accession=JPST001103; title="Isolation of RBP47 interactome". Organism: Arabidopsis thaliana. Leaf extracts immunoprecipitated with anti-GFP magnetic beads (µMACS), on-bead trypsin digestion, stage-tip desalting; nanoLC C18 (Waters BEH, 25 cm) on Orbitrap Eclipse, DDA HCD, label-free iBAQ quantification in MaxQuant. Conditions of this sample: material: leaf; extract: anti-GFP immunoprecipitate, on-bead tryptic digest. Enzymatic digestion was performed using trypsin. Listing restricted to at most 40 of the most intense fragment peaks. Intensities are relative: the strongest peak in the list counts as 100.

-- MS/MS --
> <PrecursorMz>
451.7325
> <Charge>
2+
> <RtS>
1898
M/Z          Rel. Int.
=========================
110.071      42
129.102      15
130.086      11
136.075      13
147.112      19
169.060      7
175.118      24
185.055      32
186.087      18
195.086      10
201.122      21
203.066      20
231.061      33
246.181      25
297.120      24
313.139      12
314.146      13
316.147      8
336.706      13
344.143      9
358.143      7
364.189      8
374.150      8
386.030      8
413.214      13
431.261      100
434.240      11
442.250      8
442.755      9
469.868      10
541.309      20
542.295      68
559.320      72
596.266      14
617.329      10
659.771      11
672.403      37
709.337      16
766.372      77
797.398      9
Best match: DDIQGQVK
ID confidence: firm
Formula: C37H63N11O15
Monoisotopic mass: 901.4505 Da
Backbone bonds with an ion: 5 of 7
Measured neutral mass: 901.450 Da
Ions assigned: 147.112: y(1) | 246.181: y(2) | 431.261: y(4) | 559.320: y(5) | 672.403: y(6) | 336.706: y(6)(2+) | 231.061: b(2) | 344.143: b(3) | 129.102: y(1)-H2O | 130.086: y(1)-NH3 | 542.295: y(5)-NH3 | 203.066: a(2) | 316.147: a(3) | 186.087: internal-QG | 314.146: internal-QGQ | 413.214: internal-QGQV